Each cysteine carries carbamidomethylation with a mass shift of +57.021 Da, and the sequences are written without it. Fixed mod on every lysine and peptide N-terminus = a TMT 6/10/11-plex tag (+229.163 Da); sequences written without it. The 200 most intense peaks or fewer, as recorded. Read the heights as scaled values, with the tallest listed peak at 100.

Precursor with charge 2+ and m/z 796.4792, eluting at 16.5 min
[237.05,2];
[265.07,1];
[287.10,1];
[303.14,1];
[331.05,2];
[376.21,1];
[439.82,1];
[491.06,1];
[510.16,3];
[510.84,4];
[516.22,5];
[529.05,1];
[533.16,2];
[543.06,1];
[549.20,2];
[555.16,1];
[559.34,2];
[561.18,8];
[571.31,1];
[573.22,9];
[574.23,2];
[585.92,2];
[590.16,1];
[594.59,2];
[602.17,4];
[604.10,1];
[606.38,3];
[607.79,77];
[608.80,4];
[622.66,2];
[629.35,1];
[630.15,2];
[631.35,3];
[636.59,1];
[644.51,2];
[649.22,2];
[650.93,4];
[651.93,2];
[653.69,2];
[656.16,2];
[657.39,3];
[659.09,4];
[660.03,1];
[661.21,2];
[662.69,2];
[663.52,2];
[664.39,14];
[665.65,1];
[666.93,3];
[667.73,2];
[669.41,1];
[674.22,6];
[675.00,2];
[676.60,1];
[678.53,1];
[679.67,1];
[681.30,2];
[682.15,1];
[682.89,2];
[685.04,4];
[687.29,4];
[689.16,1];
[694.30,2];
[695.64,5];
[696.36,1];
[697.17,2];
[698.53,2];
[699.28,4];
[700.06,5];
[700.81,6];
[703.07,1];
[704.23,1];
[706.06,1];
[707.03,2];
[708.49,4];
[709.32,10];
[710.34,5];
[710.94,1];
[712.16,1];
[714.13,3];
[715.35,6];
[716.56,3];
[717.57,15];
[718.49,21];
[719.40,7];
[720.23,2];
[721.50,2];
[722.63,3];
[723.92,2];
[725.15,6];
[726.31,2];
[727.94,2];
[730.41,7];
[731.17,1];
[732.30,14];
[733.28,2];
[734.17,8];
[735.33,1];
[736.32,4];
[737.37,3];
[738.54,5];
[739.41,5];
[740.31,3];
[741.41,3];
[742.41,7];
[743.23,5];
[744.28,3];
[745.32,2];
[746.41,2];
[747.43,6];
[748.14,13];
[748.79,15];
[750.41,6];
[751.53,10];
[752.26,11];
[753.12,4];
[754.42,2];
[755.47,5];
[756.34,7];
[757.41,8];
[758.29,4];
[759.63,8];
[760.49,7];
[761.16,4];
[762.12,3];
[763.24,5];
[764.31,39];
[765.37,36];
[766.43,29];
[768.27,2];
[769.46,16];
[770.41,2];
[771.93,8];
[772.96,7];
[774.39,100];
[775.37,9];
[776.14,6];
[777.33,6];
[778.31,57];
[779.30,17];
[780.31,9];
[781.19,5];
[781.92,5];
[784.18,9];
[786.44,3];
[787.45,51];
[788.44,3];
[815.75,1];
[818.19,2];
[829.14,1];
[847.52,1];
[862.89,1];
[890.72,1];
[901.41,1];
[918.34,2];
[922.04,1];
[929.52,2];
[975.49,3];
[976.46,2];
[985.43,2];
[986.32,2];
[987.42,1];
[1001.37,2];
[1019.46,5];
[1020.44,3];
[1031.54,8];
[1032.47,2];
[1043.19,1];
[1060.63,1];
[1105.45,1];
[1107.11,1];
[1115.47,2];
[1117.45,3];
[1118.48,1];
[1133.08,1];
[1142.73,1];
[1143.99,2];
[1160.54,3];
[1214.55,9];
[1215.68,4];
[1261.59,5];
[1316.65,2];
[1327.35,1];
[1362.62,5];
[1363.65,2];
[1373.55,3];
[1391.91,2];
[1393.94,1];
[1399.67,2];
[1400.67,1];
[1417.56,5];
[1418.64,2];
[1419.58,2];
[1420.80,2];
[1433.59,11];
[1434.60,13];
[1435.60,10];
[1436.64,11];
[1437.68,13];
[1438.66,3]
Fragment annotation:
ion	m/z
y5	573.22
y7 +KT	1031.54
b3 +TTE	561.18
y6-17	657.39
precursor-18^2+	787.45
y5 isotope	574.23
y7 isotope	1032.47
Hits:
* TTEKTPSLTR - 0.90
Modified residues: only the fixed ones; Elemental formula: C63[13C]8H124N16[15N]2O22; Theoretical neutral mass: 1590.9347 Da; Matched intensity: 7%; Source protein: E3 ubiquitin-protein ligase XIAP (XIAP, P98170); Observed mass: 1590.944 Da; Order taken from the database: T1-E3, K4-T5, P6-R10

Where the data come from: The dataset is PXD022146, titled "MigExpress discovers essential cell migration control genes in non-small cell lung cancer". Sample source (organism): Homo sapiens. Sample conditions: material: cultured cells (cell lysate); medium: RPMI with 10% FBS. Enzyme used for proteolysis: trypsin. Spectra were recorded on Orbitrap Fusion Lumos using CID fragmentation. The fragment scans are low resolution (about ±0.5 m/z).